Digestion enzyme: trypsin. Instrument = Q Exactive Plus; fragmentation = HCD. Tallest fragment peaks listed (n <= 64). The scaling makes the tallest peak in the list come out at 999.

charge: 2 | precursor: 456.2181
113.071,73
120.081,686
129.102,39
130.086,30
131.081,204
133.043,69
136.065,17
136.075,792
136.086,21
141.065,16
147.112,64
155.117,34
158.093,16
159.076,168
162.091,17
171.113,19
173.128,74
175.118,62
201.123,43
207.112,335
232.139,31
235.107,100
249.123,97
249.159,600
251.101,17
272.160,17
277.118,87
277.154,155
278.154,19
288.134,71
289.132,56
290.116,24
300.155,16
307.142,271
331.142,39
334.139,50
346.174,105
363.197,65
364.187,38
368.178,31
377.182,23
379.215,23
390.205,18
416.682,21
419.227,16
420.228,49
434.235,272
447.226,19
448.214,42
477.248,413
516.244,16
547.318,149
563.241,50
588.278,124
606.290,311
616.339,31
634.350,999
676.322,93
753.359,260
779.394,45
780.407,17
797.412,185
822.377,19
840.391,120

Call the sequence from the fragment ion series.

Precursor m/z 456.2181 at 2+ works out to 910.422 Da neutral mass.

The y ions, taken from the C-terminus, build up from water plus a proton (19.018):
y1 147.112: +128.094 = K
y2 307.142: +160.030 = C(+57.02)
y3 420.228: +113.086 = L/I
y4 477.248: +57.020 = G
y5 606.290: +129.042 = E
y6 753.359: +147.069 = F
y7 840.391: +87.032 = S
From the end of the y ladder to the whole peptide (MH+): 71.04 = A

The peptide ASFEGLC[Carbamidomethyl]K is the match, with a theoretical mass of 910.422 Da. The mass differences alone cannot distinguish L from I.

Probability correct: 99%
What each peak is: 120.08 (F immonium), 129.10 (y1-H2O), 130.09 (y1-NH3), 131.08 (a2), 133.04 (C(cam) immonium), 141.07 (b2-H2O), 147.11 (y1), 159.08 (b2), 288.13 (b3-H2O), 289.13 (y2-H2O), 290.12 (y2-NH3), 300.16 (internal EGL), 307.14 (y2), 331.14 (internal GLC[Carbamidomethyl]), 334.14 (internal FEG), 368.18 (y6-H2O++), 377.18 (y6++), 420.23 (y3), 447.23 (internal FEGL), 477.25 (y4), 588.28 (y5-H2O), 606.29 (y5), 753.36 (y6), 822.38 (y7-H2O), 840.39 (y7)
Probably co-isolated: LYSIASTR, 2+, precursor 455.75. Ions: 175.12 (y1), 277.15 (b2), 363.20 (y3), 364.19 (b3), 434.24 (y4), 547.32 (y5), 634.35 (y6), 797.41 (y7)